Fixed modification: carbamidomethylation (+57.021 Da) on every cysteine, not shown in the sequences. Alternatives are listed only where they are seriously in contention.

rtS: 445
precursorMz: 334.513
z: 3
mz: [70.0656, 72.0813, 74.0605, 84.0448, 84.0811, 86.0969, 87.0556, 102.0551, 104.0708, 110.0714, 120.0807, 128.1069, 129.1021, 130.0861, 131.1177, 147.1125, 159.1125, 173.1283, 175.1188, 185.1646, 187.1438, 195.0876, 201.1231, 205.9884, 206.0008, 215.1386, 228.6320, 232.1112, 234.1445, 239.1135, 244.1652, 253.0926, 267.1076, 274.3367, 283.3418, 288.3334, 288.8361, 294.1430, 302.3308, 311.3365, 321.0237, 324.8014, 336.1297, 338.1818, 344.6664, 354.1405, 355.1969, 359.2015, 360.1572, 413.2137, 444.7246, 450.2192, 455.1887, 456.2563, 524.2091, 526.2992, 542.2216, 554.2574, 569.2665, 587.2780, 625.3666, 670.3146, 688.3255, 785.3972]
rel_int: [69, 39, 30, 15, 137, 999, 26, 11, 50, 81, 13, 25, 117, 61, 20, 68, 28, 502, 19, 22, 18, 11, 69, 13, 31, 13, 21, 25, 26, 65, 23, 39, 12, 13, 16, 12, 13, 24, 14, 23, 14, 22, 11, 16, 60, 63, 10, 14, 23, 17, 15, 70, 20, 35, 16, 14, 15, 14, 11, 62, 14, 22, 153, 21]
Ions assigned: 147.1125 is y1; 74.0605 is y1++; 234.1445 is y2; 450.2192 is y4; 587.2780 is y5; 294.1430 is y5++; 688.3255 is y6; 344.6664 is y6++; 444.7246 is y8++; 201.1231 is b2; 129.1021 is y1-H2O; 130.0861 is y1-NH3; 569.2665 is y5-H2O; 670.3146 is y6-H2O; 173.1283 is a2; 187.1438 is IT-CO internal; 215.1386 is IT internal; 239.1135 is TH internal; 253.0926 is HD internal; 336.1297 is THD-H2O internal; 354.1405 is THD internal; 455.1887 is THDT internal; 84.0811 is imm(K-NH3); 86.0969 is imm(L/I); 110.0714 is imm(H)
Best match: ISITHDTSK
Estimated confidence: 0.99
PTMs: none
Calculated monoisotopic mass: 1000.5189 Da
Cleavages seen: 7 of 8
Order taken from the database: D6-T7

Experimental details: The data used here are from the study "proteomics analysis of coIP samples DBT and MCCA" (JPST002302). Organism: Mus musculus. Sample conditions: genotype: wild type; treatment: IgG control pull-down. Proteins were subjected to digestion with trypsin. Fragmentation was carried out by HCD, with Q Exactive as the instrument.